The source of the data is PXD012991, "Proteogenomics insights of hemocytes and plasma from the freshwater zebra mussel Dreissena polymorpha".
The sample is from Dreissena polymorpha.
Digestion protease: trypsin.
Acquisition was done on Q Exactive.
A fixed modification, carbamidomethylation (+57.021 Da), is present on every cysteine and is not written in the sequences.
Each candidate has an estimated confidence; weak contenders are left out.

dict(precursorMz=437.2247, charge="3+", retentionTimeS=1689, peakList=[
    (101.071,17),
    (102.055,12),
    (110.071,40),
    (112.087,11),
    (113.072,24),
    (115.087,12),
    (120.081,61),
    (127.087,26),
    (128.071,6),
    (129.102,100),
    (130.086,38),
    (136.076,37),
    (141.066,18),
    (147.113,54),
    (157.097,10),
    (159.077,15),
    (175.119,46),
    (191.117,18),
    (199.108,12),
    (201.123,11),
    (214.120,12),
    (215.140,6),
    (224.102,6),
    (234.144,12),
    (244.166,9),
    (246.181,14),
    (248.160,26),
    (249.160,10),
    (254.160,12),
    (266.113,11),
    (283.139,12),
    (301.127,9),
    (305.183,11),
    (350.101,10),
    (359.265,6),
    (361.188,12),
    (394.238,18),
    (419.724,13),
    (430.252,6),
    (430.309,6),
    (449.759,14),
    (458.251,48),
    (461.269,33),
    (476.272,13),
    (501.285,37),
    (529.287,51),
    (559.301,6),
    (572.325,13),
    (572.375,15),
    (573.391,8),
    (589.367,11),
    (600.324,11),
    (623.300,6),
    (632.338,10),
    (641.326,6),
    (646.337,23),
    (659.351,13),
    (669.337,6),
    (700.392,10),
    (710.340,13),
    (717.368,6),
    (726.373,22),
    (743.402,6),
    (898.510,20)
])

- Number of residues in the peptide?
  12 residues.

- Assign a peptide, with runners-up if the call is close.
  1) RPFGAASM[Oxidation]DITK - almost certain

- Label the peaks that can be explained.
  m/z 129.102: y1-H2O
m/z 120.081: F immonium
m/z 147.113: y1
m/z 529.287: b5
m/z 458.251: b4
m/z 130.086: y1-NH3
m/z 248.160: y2
m/z 646.337: y6-CH4SO
m/z 476.272: y4
m/z 572.325: a6
m/z 710.340: y6
m/z 254.160: b2
m/z 112.087: R-NH3 immonium
m/z 600.324: b6
m/z 350.101: internal-SM[Oxidation]D
m/z 623.300: y5

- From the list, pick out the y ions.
  y1, y2, y4, y5 and y6.

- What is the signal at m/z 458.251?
  m/z 458.251 = b4; the first 4 residues (RPFG), charge 1+.

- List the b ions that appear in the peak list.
  b2, b4, b5 and b6.

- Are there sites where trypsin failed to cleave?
  Zero.